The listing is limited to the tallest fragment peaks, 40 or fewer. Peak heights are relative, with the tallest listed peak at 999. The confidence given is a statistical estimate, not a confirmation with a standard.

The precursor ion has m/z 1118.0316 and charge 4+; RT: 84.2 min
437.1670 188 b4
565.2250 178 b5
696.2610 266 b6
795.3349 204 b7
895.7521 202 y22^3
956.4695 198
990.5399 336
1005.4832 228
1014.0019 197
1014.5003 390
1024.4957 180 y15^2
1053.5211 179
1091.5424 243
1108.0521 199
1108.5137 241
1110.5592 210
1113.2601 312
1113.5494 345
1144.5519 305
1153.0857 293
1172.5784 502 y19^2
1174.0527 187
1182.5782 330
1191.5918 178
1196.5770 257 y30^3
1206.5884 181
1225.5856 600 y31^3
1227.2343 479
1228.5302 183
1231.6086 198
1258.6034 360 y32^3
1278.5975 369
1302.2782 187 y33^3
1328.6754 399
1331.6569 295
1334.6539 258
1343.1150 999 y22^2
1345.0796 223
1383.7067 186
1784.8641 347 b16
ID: SSFDQMVSGTSFQRLIPEDGPAAHSPEQVQRLIFC(gsh)TGK
Assignment confidence: very weak, 30%
Alternative assignments: other - moderate, 70%
Precursor neutral mass: 4468.097 Da

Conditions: Organism of origin: Mus musculus. Sample details: strain: NRAS-mutated mouse melanoma cells; material: cultured melanoma cells; medium: HAM F-12 with 10% fetal bovine serum; extract: anti-ARAF immunoprecipitation, on-bead tryptic digest. Enzymatic digestion was performed using trypsin. MS2 spectra: HCD, acquired on Q Exactive HF-X.